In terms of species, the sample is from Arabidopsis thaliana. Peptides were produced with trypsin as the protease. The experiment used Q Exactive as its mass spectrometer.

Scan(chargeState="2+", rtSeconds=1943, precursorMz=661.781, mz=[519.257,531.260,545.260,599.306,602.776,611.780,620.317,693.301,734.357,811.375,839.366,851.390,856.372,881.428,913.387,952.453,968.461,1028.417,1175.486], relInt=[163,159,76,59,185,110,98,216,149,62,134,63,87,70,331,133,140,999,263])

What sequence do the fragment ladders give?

Precursor m/z = 661.781, charge = 2+, neutral mass = 1321.547 Da.

y series from the C-terminal end, starting value H2O + H+ (19.018):
y ion 519.257: +500.239 = residues left unassigned
y ion 693.301: +174.044 = residues left unassigned
y ion 856.372: +163.071 = Y
y ion 913.387: +57.015 = G
y ion 1028.417: +115.030 = D
y ion 1175.486: +147.069 = F
Intact peptide (MH+) less the final y ion: 147.07 = F

Putting the steps together: FFDGY<174.044><500.239>. This is not a full sequence.

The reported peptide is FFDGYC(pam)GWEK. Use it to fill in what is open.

C(pam) accounts for the 174.044 gap (calc. 174.046).
GWEK accounts for the 500.239 gap (calc. 500.238).
Its calculated mass is 1321.544 Da, and the precursor gives 1321.547.

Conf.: probable
Fragment matches: 519.257 -> y4; 693.301 -> y5; 856.372 -> y6; 913.387 -> y7; 1028.417 -> y8; 1175.486 -> y9